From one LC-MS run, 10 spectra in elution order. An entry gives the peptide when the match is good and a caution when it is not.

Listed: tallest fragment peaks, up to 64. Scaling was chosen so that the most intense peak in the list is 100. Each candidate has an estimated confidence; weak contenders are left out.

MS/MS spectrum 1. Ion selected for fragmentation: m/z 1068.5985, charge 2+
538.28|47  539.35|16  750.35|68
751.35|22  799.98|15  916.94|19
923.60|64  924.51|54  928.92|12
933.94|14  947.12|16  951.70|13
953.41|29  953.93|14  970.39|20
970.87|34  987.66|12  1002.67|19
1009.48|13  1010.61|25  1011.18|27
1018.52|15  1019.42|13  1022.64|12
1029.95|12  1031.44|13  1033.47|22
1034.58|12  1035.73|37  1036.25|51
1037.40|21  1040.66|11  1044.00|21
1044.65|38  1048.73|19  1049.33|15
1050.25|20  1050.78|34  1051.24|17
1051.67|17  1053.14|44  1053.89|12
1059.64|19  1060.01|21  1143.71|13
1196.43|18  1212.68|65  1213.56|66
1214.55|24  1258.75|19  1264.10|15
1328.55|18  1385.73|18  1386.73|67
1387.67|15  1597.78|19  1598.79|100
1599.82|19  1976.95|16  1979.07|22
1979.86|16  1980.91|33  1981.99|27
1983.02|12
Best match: (+304.21)-K(+304.21)ADGYNQPDSK(+304.21) with an M+1 precursor (30%); alternatively (+304.21)-K(+304.21)ADGYN(+0.98)QPDSK(+304.21) (5%); alternatively another sequence or form (65%)
Observed mass: 2135.182 Da (M+1 peak)
Marked peaks under the best match: 750.35 is y4, 1212.68 is y8, 923.60 is b3, 538.28 is y2, 751.35 is y4 iso1, 1597.78 is b9, 1385.73 is b7, 539.35 is y2 iso1, 1143.71 is b5

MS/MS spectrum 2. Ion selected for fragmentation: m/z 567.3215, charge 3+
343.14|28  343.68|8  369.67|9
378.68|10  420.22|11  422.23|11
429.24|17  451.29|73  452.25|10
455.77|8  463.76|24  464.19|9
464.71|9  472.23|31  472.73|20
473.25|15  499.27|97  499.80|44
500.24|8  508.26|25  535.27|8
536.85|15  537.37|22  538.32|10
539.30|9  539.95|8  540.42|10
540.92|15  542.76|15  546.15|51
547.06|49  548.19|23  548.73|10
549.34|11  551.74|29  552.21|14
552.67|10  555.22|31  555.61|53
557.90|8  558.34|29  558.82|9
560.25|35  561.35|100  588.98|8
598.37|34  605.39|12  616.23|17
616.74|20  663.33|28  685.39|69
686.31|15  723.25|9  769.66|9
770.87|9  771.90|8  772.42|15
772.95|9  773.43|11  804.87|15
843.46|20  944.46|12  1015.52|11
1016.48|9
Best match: (+304.21)-Q(+0.98)IPQATASM(+15.99)K(+304.21) (55%); alternatively (+304.21)-QIPQ(+0.98)ATASM(+15.99)K(+304.21) (40%)
Species: Homo sapiens
Observed mass: 1698.943 Da
Marked peaks under the best match: 561.35 is parent-18^3, 499.27 is b7-18^2, 451.29 is y1, 685.39 is y3, 598.37 is y2, 551.74 is b8^2, 343.14 is y3^2, 508.26 is b7^2, 843.46 is b5, 472.73 is b6^2, 429.24 is y5^2, 772.42 is b4, 686.31 is y3 iso1, 944.46 is b6, 1015.52 is b7, 422.23 is b5^2, 378.68 is y4^2, 452.25 is y1 iso1, 1016.48 is b7 iso1, 455.77 is y6-18^2

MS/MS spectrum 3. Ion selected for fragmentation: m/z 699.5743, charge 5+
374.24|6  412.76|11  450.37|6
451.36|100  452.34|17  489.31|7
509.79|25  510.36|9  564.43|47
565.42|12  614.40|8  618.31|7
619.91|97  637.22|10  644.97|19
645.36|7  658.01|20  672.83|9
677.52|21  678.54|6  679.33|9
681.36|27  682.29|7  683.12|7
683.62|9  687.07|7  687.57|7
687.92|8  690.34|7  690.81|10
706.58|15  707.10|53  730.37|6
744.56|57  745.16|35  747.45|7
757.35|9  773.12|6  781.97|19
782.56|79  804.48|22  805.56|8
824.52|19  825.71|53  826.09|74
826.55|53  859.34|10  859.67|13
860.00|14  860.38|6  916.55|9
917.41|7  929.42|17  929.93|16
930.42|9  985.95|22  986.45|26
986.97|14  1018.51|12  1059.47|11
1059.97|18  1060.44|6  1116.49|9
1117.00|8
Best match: (+304.21)-ALEEGLTPQEIC(+57.02)DK(+304.21)YHIIHADIYR with an M+1 precursor (50%); alternatively another sequence or form (50%)
Observed mass: 3492.835 Da (M+1 peak)
Marked peaks: 451.36 is y3, 826.09 is y17^3, 804.48 is b5, 452.34 is y3 iso1, 859.67 is y18^3, 1018.51 is b7, 637.22 is y5, 757.35 is y6-17, 805.56 is b5 iso1, 747.45 is b4, 618.31 is b3, 489.31 is b2

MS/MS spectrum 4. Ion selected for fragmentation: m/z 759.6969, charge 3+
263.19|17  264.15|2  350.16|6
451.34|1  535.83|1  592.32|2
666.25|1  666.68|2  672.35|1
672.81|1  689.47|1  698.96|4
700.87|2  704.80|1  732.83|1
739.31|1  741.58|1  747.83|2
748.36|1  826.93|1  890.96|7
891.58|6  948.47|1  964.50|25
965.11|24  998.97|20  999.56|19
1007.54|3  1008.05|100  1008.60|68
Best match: (+304.21)-AM(+15.99)TDTFTLQAHDQFSPF (90%)
Elemental formula: C96[13C]7H150N22[15N]2O32S
Matched intensity: 55%
Cleavages seen: 4 of 16
Species: Homo sapiens
Observed mass: 2276.069 Da
Marked peaks: 1008.05 is b15^2, 964.50 is b14^2, 998.97 is b15-18^2, 263.19 is y2, 890.96 is b13^2, 350.16 is y3, 948.47 is y8

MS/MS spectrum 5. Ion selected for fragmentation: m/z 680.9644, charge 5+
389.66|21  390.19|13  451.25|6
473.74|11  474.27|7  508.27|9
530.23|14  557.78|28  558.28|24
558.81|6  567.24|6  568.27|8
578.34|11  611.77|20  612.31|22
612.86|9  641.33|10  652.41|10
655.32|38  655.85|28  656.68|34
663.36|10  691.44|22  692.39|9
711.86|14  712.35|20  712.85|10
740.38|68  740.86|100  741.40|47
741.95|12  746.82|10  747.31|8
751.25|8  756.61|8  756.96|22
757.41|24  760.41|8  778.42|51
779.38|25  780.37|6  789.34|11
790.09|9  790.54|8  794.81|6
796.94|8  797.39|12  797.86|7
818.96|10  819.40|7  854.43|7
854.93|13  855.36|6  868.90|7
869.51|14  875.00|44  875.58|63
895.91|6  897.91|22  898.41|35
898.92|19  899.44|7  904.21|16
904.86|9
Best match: (+304.21)-EGSLSPASVGSDTLSDLGISSLQDGLALHIR with an M+1 precursor (99%)
Elemental formula: C139[13C]7H244N38[15N]2O52
Matched intensity: 31%
Cleavages seen: 9 of 30
Species: Homo sapiens
Observed mass: 3399.786 Da (M+1 peak)
Marked peaks: 740.38 is y14^2, 875.58 is b6, 778.42 is b5, 875.00 is y26^3, 655.32 is y12^2, 898.41 is y17^2, 691.44 is b4, 578.34 is b3, 692.39 is b4 iso1, 760.41 is b5-18, 796.94 is y15^2, 854.43 is y16^2

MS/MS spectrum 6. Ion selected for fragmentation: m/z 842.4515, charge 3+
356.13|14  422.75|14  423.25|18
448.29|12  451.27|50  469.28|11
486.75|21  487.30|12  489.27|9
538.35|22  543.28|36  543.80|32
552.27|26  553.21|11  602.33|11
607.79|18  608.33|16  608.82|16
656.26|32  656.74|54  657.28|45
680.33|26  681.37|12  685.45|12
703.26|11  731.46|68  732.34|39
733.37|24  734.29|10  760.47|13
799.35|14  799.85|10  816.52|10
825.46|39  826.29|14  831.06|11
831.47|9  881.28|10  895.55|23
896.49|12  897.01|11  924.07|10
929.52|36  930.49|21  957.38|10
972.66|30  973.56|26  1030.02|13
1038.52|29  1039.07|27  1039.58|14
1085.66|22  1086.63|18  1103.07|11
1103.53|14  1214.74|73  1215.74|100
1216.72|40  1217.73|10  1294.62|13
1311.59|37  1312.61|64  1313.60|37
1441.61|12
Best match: (+304.21)-ALLELQLEPEELYQTFQ(+0.98)R (75%); alternatively (+304.21)-ALLELQLEPEELYQ(+0.98)TFQR (10%); alternatively (+304.21)-ALLELQ(+0.98)LEPEELYQTFQR (5%)
Species: Homo sapiens
Observed mass: 2524.333 Da
Marked peaks under the best match: 1214.74 is b8, 731.46 is b4, 451.27 is y3, 732.34 is b4 iso1, 1311.59 is y10, 543.28 is y8^2 or b7^2, 656.26 is y10^2 or b9^2, 972.66 is b6, 1038.52 is b15^2, 552.27 is y4, 680.33 is y5, 1085.66 is b7, 1086.63 is b7 iso1, 607.79 is y9^2, 1294.62 is y10-17, 681.37 is y5 iso1, 602.33 is b3, 553.21 is y4 iso1, 816.52 is a5, 489.27 is b2

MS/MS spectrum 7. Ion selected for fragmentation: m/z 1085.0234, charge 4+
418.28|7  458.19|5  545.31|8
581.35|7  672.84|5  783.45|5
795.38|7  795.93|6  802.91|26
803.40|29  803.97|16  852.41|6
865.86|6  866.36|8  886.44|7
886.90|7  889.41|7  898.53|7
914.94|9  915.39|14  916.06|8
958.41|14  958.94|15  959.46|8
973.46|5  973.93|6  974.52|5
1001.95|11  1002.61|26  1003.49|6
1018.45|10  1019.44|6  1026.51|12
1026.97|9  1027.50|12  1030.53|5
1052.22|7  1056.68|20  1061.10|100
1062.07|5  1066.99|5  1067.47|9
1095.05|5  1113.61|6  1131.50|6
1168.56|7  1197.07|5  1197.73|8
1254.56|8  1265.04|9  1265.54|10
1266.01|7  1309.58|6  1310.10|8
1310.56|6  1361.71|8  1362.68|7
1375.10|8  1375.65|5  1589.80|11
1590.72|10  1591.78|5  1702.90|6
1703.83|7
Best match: (+304.21)-LYTTDQSTFDILQDLEFSSGS(+79.97)PGK(+304.21)ETNESPWR (95%)
Elemental formula: C176[13C]14H289N42[15N]4O67P
Matched intensity: 35%
Cleavages seen: 18 of 31
Species: Homo sapiens
Observed mass: 4336.064 Da
Marked peaks: 803.40 is y11^2, 958.94 is y14^2, 915.39 is y13^2, 1026.51 is b6, 1001.95 is y15^2, 1589.80 is b11, 1590.72 is b11 iso1, 1018.45 is y8, 1026.97 is y16-98^2, 545.31 is y4, 1375.10 is y21^2, 1361.71 is b9, 1362.68 is b9 iso1, 418.28 is b1, 886.44 is y12^2, 1703.83 is b12 iso1, 889.41 is y7, 898.53 is b5, 581.35 is b2, 1113.61 is b7, 1019.44 is y8 iso1, 1702.90 is b12, 865.86 is y13-98^2, 458.19 is y3, 783.45 is b4

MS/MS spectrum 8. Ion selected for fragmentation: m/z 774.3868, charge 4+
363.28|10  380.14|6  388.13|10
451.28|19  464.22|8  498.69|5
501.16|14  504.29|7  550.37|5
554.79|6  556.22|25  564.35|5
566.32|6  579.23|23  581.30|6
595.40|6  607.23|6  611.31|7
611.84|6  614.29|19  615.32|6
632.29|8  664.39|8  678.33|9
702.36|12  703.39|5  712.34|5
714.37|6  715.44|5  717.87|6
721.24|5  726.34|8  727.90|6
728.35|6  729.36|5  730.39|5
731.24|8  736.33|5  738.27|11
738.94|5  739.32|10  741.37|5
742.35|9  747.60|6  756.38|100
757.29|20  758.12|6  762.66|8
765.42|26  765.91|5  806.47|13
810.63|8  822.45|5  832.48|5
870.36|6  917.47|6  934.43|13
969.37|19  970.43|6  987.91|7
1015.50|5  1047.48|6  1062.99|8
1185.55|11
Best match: (+304.21)-GVELEYILETWSHLDEDQQELSR with an M+1 precursor (75%); alternatively another sequence or form (25%)
Observed mass: 3093.518 Da (M+1 peak)
Marked peaks: 614.29 is y5-18, 742.35 is y6-18, 632.29 is y5, 504.29 is y4, 832.48 is b5

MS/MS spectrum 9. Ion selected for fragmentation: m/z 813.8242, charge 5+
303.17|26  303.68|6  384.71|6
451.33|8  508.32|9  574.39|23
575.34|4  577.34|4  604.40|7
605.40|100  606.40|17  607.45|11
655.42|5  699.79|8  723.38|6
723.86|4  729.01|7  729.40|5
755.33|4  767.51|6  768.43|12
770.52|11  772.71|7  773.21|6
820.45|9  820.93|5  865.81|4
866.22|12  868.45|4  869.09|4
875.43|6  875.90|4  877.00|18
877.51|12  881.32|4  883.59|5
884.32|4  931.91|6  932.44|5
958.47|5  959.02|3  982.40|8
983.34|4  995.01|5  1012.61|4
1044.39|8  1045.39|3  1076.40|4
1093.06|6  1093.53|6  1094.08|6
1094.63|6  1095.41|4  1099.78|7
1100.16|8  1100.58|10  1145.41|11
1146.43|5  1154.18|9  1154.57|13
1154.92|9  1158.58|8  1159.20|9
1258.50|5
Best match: (+304.21)-GLVPVLENSQGQLIYESAITC(+57.02)EYLDEAYPGK(+304.21) (90%)
Elemental formula: C170[13C]14H288N38[15N]4O58S
Matched intensity: 47%
Cleavages seen: 11 of 30
Species: Homo sapiens
Observed mass: 4064.085 Da
Marked peaks: 605.40 is y3, 303.17 is y3^2, 574.39 is b3, 877.00 is b14^2, 606.40 is y3 iso1, 768.43 is y4, 770.52 is b5, 508.32 is y2, 820.45 is b13^2, 1158.58 is b19^2, 451.33 is y1, 875.43 is y12^2, 384.71 is y4^2, 883.59 is b6, 1012.61 is b7, 575.34 is b3 iso1

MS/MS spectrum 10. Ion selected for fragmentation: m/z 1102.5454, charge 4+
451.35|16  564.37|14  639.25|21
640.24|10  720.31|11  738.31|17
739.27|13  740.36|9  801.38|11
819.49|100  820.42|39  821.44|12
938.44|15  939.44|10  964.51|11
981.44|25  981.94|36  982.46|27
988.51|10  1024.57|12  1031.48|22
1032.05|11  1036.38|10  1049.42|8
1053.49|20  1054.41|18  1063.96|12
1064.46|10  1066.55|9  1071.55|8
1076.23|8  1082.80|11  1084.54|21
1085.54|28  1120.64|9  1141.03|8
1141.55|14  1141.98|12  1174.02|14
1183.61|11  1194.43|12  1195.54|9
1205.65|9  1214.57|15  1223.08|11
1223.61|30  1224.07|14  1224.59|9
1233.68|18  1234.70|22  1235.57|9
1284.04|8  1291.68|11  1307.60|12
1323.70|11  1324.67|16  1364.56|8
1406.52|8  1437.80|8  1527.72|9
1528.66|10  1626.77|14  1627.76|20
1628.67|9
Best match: (+304.21)-EQGTVPGFIGFGTSQSDLGYVPAIQGAEEIDSLVDSDFR with an M+1 precursor (85%); alternatively another sequence or form (15%)
Elemental formula: C189[13C]7H298N46[15N]2O67
Matched intensity: 40%
Cleavages seen: 11 of 38
Species: Homo sapiens
Observed mass: 4406.152 Da (M+1 peak)
Marked peaks: 819.49 is b5, 820.42 is b5 iso1, 981.94 is y18^2, 1223.61 is b21^2, 1031.48 is y19^2, 639.25 is y5, 1053.49 is y9, 1233.68 is b9, 738.31 is y6, 938.44 is y8, 1141.55 is y21^2, 720.31 is b4 or y6-18, 640.24 is y5 iso1, 939.44 is y8 iso1, 1205.65 is a9, 1120.64 is b8, 1437.80 is b11

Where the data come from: Sampled organism(s): Homo sapiens. Experimental condition: strain: Ramos; material: cells; extract: streptavidin enrichment of probe-labelled proteins (protein-directed ABPP); method: TMT multiplex, MS3, Orbitrap; multiplexed conditions: DMSO or competitors FWG-1A, FWG-1B, FWG-2A, FWG-2B (50 µM, 3 h) followed by alkyne probes FWG-3A, FWG-3B, FWG-4A, FWG-4B (10 µM, 1 h); fraction: 07. The protein sample was treated with trypsin for digestion. Frag. method: CID. Fragment masses are of low resolution, good to about 0.5 m/z.